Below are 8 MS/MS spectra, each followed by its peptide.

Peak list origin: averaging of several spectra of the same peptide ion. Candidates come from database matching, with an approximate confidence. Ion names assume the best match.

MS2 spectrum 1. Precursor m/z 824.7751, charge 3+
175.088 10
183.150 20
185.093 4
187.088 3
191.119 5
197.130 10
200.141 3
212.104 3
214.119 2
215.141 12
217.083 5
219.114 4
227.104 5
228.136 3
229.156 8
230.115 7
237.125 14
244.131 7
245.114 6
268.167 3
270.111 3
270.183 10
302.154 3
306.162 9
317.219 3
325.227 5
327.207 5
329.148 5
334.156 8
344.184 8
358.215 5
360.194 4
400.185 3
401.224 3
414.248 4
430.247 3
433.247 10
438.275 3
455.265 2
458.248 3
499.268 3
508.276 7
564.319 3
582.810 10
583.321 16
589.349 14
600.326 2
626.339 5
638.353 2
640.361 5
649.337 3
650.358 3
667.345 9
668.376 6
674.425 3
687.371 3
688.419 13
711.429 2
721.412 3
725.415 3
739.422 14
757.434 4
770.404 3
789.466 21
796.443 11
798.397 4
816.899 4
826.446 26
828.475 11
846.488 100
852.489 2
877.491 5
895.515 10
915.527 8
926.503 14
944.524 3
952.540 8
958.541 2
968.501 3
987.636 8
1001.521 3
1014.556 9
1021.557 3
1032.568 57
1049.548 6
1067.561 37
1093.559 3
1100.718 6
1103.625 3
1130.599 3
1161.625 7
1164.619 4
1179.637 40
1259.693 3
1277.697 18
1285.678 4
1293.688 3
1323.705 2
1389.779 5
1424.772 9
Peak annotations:
  237.13 y2 +FA
  433.25 y4 +PV
  589.35 y5 +R
  688.42 y6 +V
  789.47 y7 +T
  846.49 y8 +G
  1032.57 y9 +W
  1179.64 y10 +F
  270.18 b3 +VGL
  401.22 b4 +M
  458.25 b5 +G
  739.42 b8 +PLA
  796.44 b9 +G
  895.52 b10 +V
  952.54 b11 +G
  1067.56 b12 +D
  1293.69 b14 +P(ox)I
  219.11 y2-18
  828.48 y8-18
  1014.56 y9-18
  508.28 y9-17^2
  1161.63 y10-18
  638.35 y11-17^2
  1093.56 y21-17^2
  721.41 b8-18
  1049.55 b12-18
  430.25 a5
  711.43 a8
  197.13 int PV
  214.12 int GVG
  228.14 int AGV
  268.17 int GPL
  302.15 int GLM
  306.16 int FW-28
  329.15 int GVGD
  334.16 int FW
  414.25 int GTVR
  438.28 int PLAGV
Peptide: VGLMGPLAGVGDP(ox)IFWGTVRPVFA
Reliability: firm, 98%
Not ruled out: none close
Residues the ladder does not order: V1-L3, P6-A8, P13-I14, P21-V22, F23-A24

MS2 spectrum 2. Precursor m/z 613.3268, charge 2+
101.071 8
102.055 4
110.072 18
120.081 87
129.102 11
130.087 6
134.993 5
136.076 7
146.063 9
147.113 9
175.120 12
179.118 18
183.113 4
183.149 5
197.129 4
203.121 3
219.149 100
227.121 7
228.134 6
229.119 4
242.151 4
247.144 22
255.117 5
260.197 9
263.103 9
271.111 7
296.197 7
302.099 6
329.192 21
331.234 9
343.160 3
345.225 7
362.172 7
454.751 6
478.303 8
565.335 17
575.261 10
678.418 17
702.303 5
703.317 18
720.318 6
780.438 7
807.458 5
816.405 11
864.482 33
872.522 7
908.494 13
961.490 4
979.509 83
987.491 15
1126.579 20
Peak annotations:
  147.11 y1 +K
  260.20 y2 +L
  331.23 y3 +A
  478.30 y4 +F
  565.34 y5 +S
  678.42 y6 +L
  807.46 y7 +E
  864.48 y8 +G
  979.51 y9 +D
  1126.58 y10 +F
  247.14 b2 +VF
  362.17 b3 +D
  129.10 y1-18
  130.09 y1-17
  219.15 a2
  263.10 int FD
  302.10 int DGE
  102.06 Imm-E
  120.08 Imm-F
Peptide: VFDGELSFALK
Reliability: firm, 99%
Not ruled out: none close
Residues the ladder does not order: none

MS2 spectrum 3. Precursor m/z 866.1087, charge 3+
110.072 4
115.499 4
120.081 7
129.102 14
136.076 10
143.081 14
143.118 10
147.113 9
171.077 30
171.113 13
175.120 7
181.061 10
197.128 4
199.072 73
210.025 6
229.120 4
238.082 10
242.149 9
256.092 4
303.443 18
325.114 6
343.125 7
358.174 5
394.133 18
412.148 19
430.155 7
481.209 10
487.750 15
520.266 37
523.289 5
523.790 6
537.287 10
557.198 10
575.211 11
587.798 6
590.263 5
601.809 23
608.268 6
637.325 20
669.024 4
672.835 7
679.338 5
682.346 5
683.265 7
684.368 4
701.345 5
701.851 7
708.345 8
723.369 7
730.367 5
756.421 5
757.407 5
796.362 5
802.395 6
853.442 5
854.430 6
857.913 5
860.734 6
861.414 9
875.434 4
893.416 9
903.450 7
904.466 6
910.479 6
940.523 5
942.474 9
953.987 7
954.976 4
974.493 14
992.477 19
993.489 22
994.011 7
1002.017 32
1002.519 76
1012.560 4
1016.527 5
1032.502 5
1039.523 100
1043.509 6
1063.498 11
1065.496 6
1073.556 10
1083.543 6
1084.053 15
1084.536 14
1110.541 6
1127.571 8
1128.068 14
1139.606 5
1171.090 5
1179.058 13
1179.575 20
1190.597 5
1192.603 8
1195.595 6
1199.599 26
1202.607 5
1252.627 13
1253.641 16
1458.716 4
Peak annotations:
  147.11 y1 +K
  682.35 y5
  942.47 y7 +PY
  1039.52 y8 +P
  520.27 y8^2
  1195.60 y10 +GV
  1252.63 y11 +G
  171.11 b2 +VA
  903.45 b9
  974.49 b10 +A
  487.75 b10^2
  1073.56 b11 +V
  537.29 b11^2
  1202.61 b12 +E
  601.81 b12^2
  637.33 b13^2 +A
  672.84 b14^2 +A
  701.35 b15^2 +G
  1458.72 b16 +G
  129.10 y1-18
  992.48 b21-18^2
  143.12 a2
  358.17 int PPY
  608.27 int PPYSY
  796.36 int PYSYVW
  136.08 Imm-Y
  701.85 b15^2+i
  904.47 b9+i
  1253.64 y11+i
Peptide: VASGSKLEMAVEAAGGVPPYSYVWK
Reliability: firm, 99%
Not ruled out: none close
Residues the ladder does not order: V1-A2, S3-M9, P19-Y20, S21-W24

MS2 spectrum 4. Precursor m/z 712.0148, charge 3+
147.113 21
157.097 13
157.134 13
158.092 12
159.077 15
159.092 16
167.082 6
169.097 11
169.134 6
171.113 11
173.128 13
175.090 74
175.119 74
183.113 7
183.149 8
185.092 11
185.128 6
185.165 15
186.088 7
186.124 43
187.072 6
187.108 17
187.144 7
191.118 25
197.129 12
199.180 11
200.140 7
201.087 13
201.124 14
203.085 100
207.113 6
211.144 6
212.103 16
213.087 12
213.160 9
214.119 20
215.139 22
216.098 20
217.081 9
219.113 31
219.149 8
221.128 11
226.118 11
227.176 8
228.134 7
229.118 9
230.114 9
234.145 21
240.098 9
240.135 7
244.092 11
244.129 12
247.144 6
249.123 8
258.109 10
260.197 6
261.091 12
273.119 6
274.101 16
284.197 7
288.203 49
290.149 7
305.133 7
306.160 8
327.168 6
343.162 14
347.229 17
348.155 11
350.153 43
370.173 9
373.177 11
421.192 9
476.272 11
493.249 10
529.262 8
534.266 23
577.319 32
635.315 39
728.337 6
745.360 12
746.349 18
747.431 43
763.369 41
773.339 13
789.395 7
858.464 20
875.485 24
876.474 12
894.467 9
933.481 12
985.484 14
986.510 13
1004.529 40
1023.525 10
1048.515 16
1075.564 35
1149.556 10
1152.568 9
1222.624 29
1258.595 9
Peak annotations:
  175.12 y1 +R
  290.15 y2 +D
  534.27 y4 +FP
  635.32 y5 +T
  763.37 y6 +Q
  876.47 y7 +I
  933.48 y8 +G
  1048.52 y9 +D
  1149.56 y10 +T
  529.26 b5
  773.34 b7 +ED
  985.48 b9 +VL
  493.25 b9^2
  1258.60 b12 +TDG
  158.09 y1-17
  273.12 y2-17
  370.17 y3-17
  185.09 y3-18^2
  745.36 y6-18
  746.35 y6-17
  373.18 y6-18^2
  858.46 y7-18
  894.47 y16-17^2
  187.11 a2
  274.10 int TDG
Peptide: VN(deam)DAKEDVLTDGIQTFPDR
Reliability: firm, 99%
Not ruled out: none close
Residues the ladder does not order: V1-K5, E6-D7, V8-L9, F16-P17

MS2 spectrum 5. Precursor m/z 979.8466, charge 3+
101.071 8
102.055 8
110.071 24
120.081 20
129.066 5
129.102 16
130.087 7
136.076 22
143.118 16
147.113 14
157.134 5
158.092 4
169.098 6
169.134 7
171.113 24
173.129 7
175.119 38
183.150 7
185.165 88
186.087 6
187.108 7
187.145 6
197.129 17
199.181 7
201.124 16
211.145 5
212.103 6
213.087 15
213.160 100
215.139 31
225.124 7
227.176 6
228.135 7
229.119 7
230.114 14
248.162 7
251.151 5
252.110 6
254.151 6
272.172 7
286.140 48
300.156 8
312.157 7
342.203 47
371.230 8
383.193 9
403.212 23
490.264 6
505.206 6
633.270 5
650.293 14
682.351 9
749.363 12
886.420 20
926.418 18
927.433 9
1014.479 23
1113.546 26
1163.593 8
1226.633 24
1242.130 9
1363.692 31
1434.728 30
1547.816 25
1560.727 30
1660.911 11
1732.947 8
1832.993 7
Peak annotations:
  175.12 y1 +R
  490.26 y4 +SVE
  650.29 y5 +C(cam)
  749.36 y6 +V
  886.42 y7 +H
  1014.48 y8 +Q
  1113.55 y9 +V
  1226.63 y10 +L
  1363.69 y11 +H
  682.35 y11^2
  1434.73 y12 +A
  1547.82 y13 +L
  1660.91 y14 +I
  1832.99 y16 +TA
  1242.13 y23^2
  213.16 b2 +VL
  342.20 b3 +E
  158.09 y1-17
  633.27 y5-17
  185.17 a2
  143.12 int IG-28
  169.10 int SV-18
  171.11 int IG
  187.11 int SV
  199.18 int IL-28
  201.12 int VE-28
  212.10 int QT-18
  227.18 int IL
  228.14 int VQ
  229.12 int VE
  230.11 int QT
  251.15 int HL
  300.16 int EIG
  101.07 Imm-Q
  102.06 Imm-E
  110.07 Imm-H
  136.08 Imm-Y
Peptide: VLEIGTGSGYQTAILAHLVQHVC(cam)SVER
Reliability: firm, 99%
Not ruled out: none close
Residues the ladder does not order: V1-L2, G5-Q11, T12-A13, S24-E26

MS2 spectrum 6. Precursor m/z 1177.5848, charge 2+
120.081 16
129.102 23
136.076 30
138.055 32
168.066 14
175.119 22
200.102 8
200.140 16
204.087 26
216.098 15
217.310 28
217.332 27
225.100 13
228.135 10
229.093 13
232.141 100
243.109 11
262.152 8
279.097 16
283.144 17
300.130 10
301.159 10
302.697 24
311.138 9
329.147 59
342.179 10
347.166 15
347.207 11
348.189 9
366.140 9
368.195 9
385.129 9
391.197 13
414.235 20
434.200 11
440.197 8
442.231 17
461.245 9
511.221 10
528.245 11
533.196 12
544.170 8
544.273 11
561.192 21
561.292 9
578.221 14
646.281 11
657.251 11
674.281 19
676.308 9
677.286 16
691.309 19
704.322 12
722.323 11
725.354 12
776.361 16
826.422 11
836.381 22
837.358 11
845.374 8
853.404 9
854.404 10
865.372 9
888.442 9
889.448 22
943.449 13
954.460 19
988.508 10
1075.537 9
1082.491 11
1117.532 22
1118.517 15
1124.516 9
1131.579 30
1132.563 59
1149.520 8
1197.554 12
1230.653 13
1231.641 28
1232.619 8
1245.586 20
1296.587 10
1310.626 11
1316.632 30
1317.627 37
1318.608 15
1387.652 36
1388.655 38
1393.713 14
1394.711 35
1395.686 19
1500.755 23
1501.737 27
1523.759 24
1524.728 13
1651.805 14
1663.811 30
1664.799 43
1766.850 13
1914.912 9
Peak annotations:
  175.12 y1 +R
  232.14 y2 +G
  676.31 y6
  888.44 y8 +IV
  1131.58 y11 +GSV
  1230.65 y12 +V
  1393.71 y13 +Y
  329.15 b3 +VDN
  442.23 b4 +L
  704.32 b6 +FD
  1124.52 b9 +KEY
  311.14 b3-18
  943.45 b8-18
  725.35 b13-17^2
  301.16 a3
  414.24 a4
  391.20 int FDK
  120.08 Imm-F
  136.08 Imm-Y
Peptide: VDNLFDKEYVGSVIVNESNGR
Reliability: firm, 99%
Not ruled out: none close
Residues the ladder does not order: V1-N3, F5-D6, K7-E8, G11-V13, I14-V15, N16-N19

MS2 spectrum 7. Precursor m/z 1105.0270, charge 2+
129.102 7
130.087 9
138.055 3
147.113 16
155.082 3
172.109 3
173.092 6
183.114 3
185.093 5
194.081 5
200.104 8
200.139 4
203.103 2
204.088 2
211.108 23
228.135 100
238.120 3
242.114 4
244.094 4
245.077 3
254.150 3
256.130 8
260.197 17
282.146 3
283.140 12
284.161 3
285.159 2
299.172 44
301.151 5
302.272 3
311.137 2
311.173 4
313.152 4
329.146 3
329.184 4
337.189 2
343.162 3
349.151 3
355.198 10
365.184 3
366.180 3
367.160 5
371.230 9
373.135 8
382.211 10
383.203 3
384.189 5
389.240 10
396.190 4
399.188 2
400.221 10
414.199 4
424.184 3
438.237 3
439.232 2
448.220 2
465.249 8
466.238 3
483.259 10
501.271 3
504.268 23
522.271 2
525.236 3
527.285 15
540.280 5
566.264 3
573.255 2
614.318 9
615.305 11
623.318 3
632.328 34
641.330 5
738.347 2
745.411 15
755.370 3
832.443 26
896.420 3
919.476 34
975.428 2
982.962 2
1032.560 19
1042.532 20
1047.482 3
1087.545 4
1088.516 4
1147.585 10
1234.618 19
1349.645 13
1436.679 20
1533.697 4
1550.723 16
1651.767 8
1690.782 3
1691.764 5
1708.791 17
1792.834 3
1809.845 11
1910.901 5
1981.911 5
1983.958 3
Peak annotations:
  147.11 y1 +K
  260.20 y2 +I
  389.24 y3 +E
  504.27 y4 +D
  632.33 y5 +Q
  745.41 y6 +I
  832.44 y7 +S
  919.48 y8 +S
  1032.56 y9 +L
  1147.59 y10 +D
  1234.62 y11 +S
  1349.65 y12 +D
  1436.68 y13 +S
  1550.72 y14 +N
  1651.77 y15 +T
  1708.79 y16 +G
  1809.85 y17 +T
  1910.90 y18 +T
  1981.91 y19 +A
  228.14 b2 +VQ
  299.17 b3 +A
  400.22 b4 +T
  501.27 b5 +T
  129.10 y1-18
  130.09 y1-17
  371.23 y3-18
  614.32 y5-18
  615.31 y5-17
  1533.70 y14-17
  1690.78 y16-18
  1691.76 y16-17
  896.42 y17-18^2
  982.96 y19-17^2
  211.11 b2-17
  282.15 b3-17
  382.21 b4-18
  483.26 b5-18
  540.28 b6-18
  641.33 b7-18
  755.37 b8-18
  200.14 a2
  155.08 int AT-18
  172.11 int QA-28
  173.09 int AT
  185.09 int TT-18
  200.10 int QA
  203.10 int TT
  244.09 int QD
  245.08 int DE
  283.14 int QAT-18
  301.15 int QAT
  311.17 int SIQ-18
  329.18 int SIQ
  373.14 int QDE
Peptide: VQATTGTNSDSDLSSIQDEIK
Reliability: firm, 99%
Not ruled out: none close
Residues the ladder does not order: V1-Q2

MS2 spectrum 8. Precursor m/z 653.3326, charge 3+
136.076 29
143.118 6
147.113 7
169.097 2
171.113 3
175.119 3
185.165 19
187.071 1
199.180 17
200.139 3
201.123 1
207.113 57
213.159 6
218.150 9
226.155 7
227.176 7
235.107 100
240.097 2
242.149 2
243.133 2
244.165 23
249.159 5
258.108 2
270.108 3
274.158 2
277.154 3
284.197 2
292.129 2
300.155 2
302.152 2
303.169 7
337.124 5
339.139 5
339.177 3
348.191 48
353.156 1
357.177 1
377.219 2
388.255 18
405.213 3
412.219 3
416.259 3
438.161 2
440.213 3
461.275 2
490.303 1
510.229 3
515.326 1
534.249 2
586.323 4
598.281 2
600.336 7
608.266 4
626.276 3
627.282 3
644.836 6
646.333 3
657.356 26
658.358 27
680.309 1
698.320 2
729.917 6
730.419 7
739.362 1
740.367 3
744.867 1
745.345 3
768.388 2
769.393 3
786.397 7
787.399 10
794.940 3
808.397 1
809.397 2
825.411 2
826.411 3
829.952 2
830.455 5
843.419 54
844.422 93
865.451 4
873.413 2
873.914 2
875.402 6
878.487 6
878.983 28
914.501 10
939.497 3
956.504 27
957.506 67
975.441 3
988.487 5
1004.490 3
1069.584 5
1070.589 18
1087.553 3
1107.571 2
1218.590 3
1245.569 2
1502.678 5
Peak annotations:
  147.11 y1 +K
  244.17 y2 +P
  646.33 y5 +MRD
  875.40 y8 +GGD
  988.49 y9 +L
  1087.55 y10 +V
  1218.59 y11 +M
  744.87 y14^2 +GNV
  873.41 y16^2 +EQ
  213.16 b2 +VI
  226.16 y2-18
  185.17 a2
  873.91 y16^2+i
Peptide: VIEQGNVMVLGGDMRDPK
Reliability: good, 90%
Not ruled out: none close
Residues the ladder does not order: V1-I2, E3-Q4, G5-V7, G11-D13, M14-D16

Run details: Sample: Escherichia coli. Fragmentation type: HCD.